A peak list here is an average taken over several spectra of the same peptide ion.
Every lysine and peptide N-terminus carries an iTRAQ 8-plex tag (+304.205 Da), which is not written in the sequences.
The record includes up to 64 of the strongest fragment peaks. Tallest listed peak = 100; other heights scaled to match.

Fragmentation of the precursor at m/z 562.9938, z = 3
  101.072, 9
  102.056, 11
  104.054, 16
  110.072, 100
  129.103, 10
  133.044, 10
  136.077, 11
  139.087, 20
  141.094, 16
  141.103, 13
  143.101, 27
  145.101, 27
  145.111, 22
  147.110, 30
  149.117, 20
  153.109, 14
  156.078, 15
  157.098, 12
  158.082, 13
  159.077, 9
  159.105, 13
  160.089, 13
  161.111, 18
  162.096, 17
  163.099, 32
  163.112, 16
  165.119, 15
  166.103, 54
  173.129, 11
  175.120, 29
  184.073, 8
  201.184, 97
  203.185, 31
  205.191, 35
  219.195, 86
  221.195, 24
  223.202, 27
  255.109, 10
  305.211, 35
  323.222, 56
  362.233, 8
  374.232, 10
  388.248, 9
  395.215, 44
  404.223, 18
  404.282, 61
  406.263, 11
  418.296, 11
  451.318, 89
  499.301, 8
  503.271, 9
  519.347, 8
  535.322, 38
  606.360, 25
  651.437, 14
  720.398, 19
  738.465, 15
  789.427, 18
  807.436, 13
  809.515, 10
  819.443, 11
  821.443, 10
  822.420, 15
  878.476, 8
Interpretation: VMANSAASSLK (very high, 99%)
Chemical formula: C58[13C]14H127N19[15N]2O22S
Bond coverage: 9 of 10
Source protein: Betaine aldehyde dehydrogenase (betB, P17445)
Location: 237-247
Organism: Escherichia coli
Residues the ladder does not order: S9-L10
What each peak is:
  101.072, 9 "unassigned"
  102.056, 11 "unassigned"
  104.054, 16 "imm(M)"
  110.072, 100 "unassigned"
  129.103, 10 "unassigned"
  133.044, 10 "unassigned"
  136.077, 11 "unassigned"
  139.087, 20 "unassigned"
  141.094, 16 "unassigned"
  141.103, 13 "unassigned"
  143.101, 27 "unassigned"
  145.101, 27 "unassigned"
  145.111, 22 "unassigned"
  147.110, 30 "unassigned"
  149.117, 20 "unassigned"
  153.109, 14 "unassigned"
  156.078, 15 "unassigned"
  157.098, 12 "unassigned"
  158.082, 13 "unassigned"
  159.077, 9 "unassigned"
  159.105, 13 "unassigned"
  160.089, 13 "unassigned"
  161.111, 18 "unassigned"
  162.096, 17 "unassigned"
  163.099, 32 "unassigned"
  163.112, 16 "unassigned"
  165.119, 15 "unassigned"
  166.103, 54 "unassigned"
  173.129, 11 "unassigned"
  175.120, 29 "unassigned"
  184.073, 8 "unassigned"
  201.184, 97 "unassigned"
  203.185, 31 "unassigned"
  205.191, 35 "unassigned"
  219.195, 86 "unassigned"
  221.195, 24 "unassigned"
  223.202, 27 "unassigned"
  255.109, 10 "unassigned"
  305.211, 35 "cleaved tag"
  323.222, 56 "unassigned"
  362.233, 8 "unassigned"
  374.232, 10 "unassigned"
  388.248, 9 "unassigned"
  395.215, 44 "unassigned"
  404.223, 18 "unassigned"
  404.282, 61 "b1"
  406.263, 11 "unassigned"
  418.296, 11 "unassigned"
  451.318, 89 "y1"
  499.301, 8 "unassigned"
  503.271, 9 "unassigned"
  519.347, 8 "unassigned"
  535.322, 38 "b2"
  606.360, 25 "b3"
  651.437, 14 "y3"
  720.398, 19 "b4"
  738.465, 15 "y4"
  789.427, 18 "b5-H2O"
  807.436, 13 "b5"
  809.515, 10 "y5"
  819.443, 11 "unassigned"
  821.443, 10 "unassigned"
  822.420, 15 "unassigned"
  878.476, 8 "b6"

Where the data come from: Sample: Escherichia coli. MS2 fragmentation method: HCD.